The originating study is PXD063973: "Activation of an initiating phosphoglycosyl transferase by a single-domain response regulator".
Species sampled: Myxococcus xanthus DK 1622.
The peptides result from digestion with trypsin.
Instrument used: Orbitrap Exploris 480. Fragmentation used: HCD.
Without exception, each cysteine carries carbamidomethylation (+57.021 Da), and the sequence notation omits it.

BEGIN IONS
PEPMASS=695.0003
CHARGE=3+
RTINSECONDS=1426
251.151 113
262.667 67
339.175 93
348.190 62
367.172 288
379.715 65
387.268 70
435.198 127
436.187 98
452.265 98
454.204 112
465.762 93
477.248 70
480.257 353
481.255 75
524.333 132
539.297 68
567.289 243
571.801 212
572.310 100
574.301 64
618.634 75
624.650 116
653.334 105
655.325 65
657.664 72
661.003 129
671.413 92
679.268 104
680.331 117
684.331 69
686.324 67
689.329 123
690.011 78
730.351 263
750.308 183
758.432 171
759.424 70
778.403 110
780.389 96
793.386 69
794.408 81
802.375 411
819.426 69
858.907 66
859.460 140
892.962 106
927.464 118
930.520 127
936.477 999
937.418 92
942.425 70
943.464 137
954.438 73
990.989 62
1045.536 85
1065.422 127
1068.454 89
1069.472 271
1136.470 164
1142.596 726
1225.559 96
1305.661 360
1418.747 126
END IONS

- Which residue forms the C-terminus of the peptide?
  R = arginine.

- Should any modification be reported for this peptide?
  No modification to report.

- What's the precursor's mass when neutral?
  Result 2081.979 Da; calc: (m/z − 1.00728) × 3.

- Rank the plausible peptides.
  1. ASAHIPELKAEWAEDMER [firm]

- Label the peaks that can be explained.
  y13²⁺ 802.375
b5 480.257
b4 367.172
y6 750.308
y9 1136.470
b9-NH3 930.520
y8 1065.422
y3 435.198
y11²⁺ 689.329
y15²⁺ 927.464
y11-H2O²⁺ 680.331
y5 679.268
a4 339.175
b9-NH3²⁺ 465.762
y15³⁺ 618.634
y16-NH3²⁺ 954.438
internal-HIPE 477.248
b8 819.426
y14²⁺ 858.907
b11²⁺ 574.301